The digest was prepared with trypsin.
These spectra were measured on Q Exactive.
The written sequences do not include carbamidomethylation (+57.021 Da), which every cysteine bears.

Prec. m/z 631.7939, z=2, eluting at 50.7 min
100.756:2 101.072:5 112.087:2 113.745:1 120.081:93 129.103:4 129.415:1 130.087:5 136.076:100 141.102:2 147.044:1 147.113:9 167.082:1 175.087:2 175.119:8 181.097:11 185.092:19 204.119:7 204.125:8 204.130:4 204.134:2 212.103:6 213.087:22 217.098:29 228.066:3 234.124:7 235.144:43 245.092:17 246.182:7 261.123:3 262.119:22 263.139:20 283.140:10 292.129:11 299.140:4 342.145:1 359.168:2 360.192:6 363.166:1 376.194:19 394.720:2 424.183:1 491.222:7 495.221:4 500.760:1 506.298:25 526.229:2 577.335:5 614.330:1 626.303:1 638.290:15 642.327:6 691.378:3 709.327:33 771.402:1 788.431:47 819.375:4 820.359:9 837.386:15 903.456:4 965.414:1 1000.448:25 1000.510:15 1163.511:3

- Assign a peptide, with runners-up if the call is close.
  VYYQAFDSNR, 0.99

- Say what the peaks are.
  101.072 [immonium Q], 112.087 [immonium R-17], 120.081 [immonium F], 136.076 [immonium Y], 175.119 [y1], 235.144 [a2], 263.139 [b2], 292.129 [internal YQ], 359.168 [y3-17], 363.166 [internal YQA], 376.194 [y3], 491.222 [y4], 526.229 [internal YYQA], 638.290 [y5], 709.327 [y6], 819.375 [y7-18], 820.359 [y7-17], 837.386 [y7], 1000.448 [y8], 1163.511 [y9]
Another precursor seems to contribute: FNPDPNAPYVK/2 at m/z 631.31, with 147.113 [y1], 246.182 [y2], 262.119 [b2], 506.298 [y4], 577.335 [y5], 691.378 [y6], 788.431 [y7], 903.456 [y8], 1000.510 [y9]